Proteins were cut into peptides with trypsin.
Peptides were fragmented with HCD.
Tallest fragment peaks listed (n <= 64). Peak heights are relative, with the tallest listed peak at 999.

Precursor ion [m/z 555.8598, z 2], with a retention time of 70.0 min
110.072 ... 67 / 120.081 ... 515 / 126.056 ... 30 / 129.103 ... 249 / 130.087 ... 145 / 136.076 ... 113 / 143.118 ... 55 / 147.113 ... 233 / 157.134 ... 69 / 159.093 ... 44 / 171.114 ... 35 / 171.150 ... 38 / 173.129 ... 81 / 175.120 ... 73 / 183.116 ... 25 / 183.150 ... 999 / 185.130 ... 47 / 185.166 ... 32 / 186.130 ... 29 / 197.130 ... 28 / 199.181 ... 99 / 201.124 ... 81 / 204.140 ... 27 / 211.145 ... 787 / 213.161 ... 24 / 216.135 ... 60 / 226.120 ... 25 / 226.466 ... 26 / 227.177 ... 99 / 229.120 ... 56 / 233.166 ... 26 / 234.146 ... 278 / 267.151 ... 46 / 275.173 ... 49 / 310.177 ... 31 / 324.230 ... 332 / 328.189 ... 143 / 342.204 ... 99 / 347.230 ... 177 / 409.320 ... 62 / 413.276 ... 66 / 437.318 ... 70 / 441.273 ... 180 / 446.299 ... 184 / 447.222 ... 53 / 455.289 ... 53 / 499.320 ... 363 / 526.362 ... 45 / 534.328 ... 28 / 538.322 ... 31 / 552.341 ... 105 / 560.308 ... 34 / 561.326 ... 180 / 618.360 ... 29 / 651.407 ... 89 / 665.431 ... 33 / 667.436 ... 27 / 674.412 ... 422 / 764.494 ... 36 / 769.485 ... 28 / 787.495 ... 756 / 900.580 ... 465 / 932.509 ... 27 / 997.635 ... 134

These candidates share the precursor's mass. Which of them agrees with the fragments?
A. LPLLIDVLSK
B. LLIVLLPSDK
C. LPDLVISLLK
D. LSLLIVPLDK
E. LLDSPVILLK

A fits best. Match counts for b and y ions: 15 for A, 4 for B, 7 for C, 4 for D and 5 for E.

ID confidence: very strong, 99%
Fragment assignments: 129.103 (y(1)-H2O+); 130.087 (y(1)-NH3+); 147.113 (y(1)+); 173.129 (internal-LS-CO); 183.150 (a(2)+); 185.166 (internal-VL-CO); 199.181 (internal-LL-CO); 201.124 (internal-LS); 211.145 (b(2)+); 213.161 (internal-VL); 216.135 (y(2)-H2O+); 227.177 (internal-LL); 229.120 (internal-ID); 234.146 (y(2)+); 324.230 (b(3)+); 328.189 (internal-IDV); 342.204 (internal-LID); 347.230 (y(3)+); 409.320 (a(4)+); 437.318 (b(4)+); 441.273 (internal-LIDV); 446.299 (y(4)+); 455.289 (internal-LLID); 499.320 (y(9)++); 552.341 (internal-PLLID); 561.326 (y(5)+); 651.407 (internal-PLLIDV); 665.431 (b(6)+); 674.412 (y(6)+); 764.494 (b(7)+); 769.485 (y(7)-H2O+); 787.495 (y(7)+); 900.580 (y(8)+); 997.635 (y(9)+)